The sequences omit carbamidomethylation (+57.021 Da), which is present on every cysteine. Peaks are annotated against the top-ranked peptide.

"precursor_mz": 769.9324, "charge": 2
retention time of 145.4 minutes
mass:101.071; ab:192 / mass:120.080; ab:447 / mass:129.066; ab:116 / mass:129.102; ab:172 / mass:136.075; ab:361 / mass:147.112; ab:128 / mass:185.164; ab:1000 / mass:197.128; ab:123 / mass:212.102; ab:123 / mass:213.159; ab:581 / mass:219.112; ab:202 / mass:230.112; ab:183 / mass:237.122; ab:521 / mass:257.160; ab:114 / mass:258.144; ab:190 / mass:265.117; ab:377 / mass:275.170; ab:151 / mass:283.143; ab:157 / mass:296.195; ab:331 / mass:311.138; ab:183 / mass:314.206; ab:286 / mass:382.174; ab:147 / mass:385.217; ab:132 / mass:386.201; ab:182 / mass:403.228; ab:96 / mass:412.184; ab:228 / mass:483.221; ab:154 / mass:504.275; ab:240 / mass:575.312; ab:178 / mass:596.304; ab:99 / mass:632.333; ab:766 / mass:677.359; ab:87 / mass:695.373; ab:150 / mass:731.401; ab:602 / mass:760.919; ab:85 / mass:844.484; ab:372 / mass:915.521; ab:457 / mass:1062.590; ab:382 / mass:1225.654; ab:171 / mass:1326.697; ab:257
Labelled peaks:
m/z 101.071: imm. Q
m/z 120.080: imm. F
m/z 129.066: internal-GA
m/z 129.102: y1-H2O
m/z 136.075: imm. Y
m/z 147.112: y1
m/z 185.164: a2
m/z 212.102: internal-TQ-H2O
m/z 213.159: b2
m/z 219.112: internal-FA
m/z 230.112: internal-TQ
m/z 237.122: internal-TY-CO
m/z 257.160: y2-H2O
m/z 258.144: y2-NH3
m/z 265.117: internal-TY
m/z 275.170: y2
m/z 283.143: internal-YF-CO
m/z 296.195: b3-H2O
m/z 311.138: internal-YF
m/z 314.206: b3
m/z 382.174: internal-YFA
m/z 385.217: y3-H2O
m/z 386.201: y3-NH3
m/z 403.228: y3
m/z 412.184: internal-TYF
m/z 483.221: internal-TYFA
m/z 504.275: y4
m/z 575.312: y5
m/z 632.333: y6
m/z 677.359: b6-H2O
m/z 695.373: b6
m/z 731.401: y7
m/z 760.919: parent-H2O^2
m/z 844.484: y8
m/z 915.521: y9
m/z 1062.590: y10
m/z 1225.654: y11
m/z 1326.697: y12
Assignment: VITYFAIVGATQQK 99%
Chemical formula: C72H115N17O20
Share of listed intensity explained: 98%
Backbone bonds with an ion: 12 of 13
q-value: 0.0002
Organism: Brugia malayi

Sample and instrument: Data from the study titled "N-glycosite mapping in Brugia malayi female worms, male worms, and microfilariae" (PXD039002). The sample was taken from Brugia malayi. Sample conditions: material: whole worms; time: adult male; treatment: PNGase F deglycosylation in 18O water; extract: total tryptic peptides (no enrichment). Cleavage enzyme: trypsin. Data were collected on Q Exactive.